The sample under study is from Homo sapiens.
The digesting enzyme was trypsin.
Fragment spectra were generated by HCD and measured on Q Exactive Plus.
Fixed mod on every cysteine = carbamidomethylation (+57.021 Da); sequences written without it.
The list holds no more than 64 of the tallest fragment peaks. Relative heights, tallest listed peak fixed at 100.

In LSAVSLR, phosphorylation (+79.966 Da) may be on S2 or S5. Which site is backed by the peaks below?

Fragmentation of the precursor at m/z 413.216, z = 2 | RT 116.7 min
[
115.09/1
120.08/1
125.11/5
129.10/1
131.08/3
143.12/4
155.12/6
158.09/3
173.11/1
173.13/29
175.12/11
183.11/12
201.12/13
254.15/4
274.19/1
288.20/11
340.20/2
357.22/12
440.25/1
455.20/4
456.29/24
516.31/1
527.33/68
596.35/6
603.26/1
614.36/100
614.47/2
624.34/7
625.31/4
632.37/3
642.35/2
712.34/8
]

Supporting ion data: b2 at 201.12, y3 at 455.20 and y5 at 625.31. Fit: S5, not S2. Modification site S5, peptide LSAVS(ph)LR.

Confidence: 0.99
Ion assignments: 158.09 y1-NH3, 173.13 a2, 175.12 y1, 183.11 b2-H2O, 201.12 b2, 254.15 b3-H2O, 288.20 y2, 357.22 y3-H3PO4, 440.25 b5-H3PO4, 455.20 y3, 456.29 y4-H3PO4, 527.33 y5-H3PO4, 614.36 y6-H3PO4, 625.31 y5, 712.34 y6